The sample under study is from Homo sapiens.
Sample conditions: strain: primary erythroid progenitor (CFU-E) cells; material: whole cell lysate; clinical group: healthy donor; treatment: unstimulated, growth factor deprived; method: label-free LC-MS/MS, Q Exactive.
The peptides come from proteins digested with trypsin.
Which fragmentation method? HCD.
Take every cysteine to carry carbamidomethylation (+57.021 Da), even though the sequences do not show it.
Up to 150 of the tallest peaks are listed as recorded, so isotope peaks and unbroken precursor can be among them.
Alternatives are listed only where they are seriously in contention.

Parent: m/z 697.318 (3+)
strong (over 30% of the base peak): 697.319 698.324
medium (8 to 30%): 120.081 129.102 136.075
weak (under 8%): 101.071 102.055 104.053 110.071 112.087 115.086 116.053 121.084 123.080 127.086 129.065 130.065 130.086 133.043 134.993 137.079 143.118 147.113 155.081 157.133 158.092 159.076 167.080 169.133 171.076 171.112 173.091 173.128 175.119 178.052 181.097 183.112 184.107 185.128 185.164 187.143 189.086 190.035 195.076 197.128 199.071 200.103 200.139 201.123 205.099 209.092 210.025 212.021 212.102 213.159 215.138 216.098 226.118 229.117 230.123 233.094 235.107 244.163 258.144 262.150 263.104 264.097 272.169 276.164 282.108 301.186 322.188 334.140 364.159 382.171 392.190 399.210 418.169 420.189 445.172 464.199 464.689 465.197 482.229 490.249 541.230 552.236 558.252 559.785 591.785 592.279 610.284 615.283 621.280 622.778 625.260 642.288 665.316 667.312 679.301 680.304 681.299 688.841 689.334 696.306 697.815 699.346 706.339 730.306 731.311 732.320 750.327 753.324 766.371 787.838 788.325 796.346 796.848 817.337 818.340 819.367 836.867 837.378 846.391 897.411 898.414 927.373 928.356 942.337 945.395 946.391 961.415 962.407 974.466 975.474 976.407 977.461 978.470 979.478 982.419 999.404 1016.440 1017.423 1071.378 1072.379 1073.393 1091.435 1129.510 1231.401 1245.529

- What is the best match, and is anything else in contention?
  {"NPSTVEAFDLAQSN[+0.9840]SEHSR": "99%"}

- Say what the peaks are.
  Imm-Q 101.071
Imm-E 102.055
Imm-H 110.071
Imm-R-NH3 112.087
Imm-F 120.081
Imm-F isotope 121.084
y1-NH3 158.092
y1 175.119
a2 184.107
b2-NH3 195.076
b2 212.102
y2 262.150
b3-NH3 282.108
int AFD 334.140
b4-H2O 382.171
y3 399.210
y8-H2O++ 464.199
y8-NH3++ 464.689
b5-NH3 482.229
b6-H2O 610.284
y5 615.283
y11++ 622.778
parent+++ 697.319
y6 730.306
y6 isotope 731.311
y14-NH3++ 787.838
y14++ 796.346
y14++ isotope 796.848
y7 817.337
y7 isotope 818.340
y15-H2O++ 836.867
b8 846.391
y8-H2O 927.373
y8-NH3 928.356
y8 945.395
y8 isotope 946.391
b9 961.415
y9-NH3 999.404
y9 1016.440
y10 1129.510